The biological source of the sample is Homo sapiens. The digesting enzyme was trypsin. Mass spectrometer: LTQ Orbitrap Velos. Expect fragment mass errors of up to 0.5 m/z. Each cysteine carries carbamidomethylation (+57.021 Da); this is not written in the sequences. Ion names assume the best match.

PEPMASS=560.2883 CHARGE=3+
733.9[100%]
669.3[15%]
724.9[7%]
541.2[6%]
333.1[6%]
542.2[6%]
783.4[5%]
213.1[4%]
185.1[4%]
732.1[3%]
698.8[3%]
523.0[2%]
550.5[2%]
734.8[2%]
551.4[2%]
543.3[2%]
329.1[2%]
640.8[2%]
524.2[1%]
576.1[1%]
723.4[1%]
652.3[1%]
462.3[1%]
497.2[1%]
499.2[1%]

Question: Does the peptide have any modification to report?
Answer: Yes, this peptide has a heavy SILAC label on R9 and a heavy SILAC label on R14.

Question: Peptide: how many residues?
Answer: Residues: 14.

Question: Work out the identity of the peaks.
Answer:
| m/z | ion |
|---|---|
| 669.3 | y11²⁺ |
| 733.9 | y12²⁺ |
| 783.4 | y13²⁺ |
| 213.1 | b2 |
| 724.9 | y12-H2O²⁺ |

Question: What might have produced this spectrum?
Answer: {"LVEGEEVVR[Label:13C(6)15N(4)]ENETR[Label:13C(6)15N(4)]": "99%"}

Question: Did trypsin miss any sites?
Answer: The peptide contains none.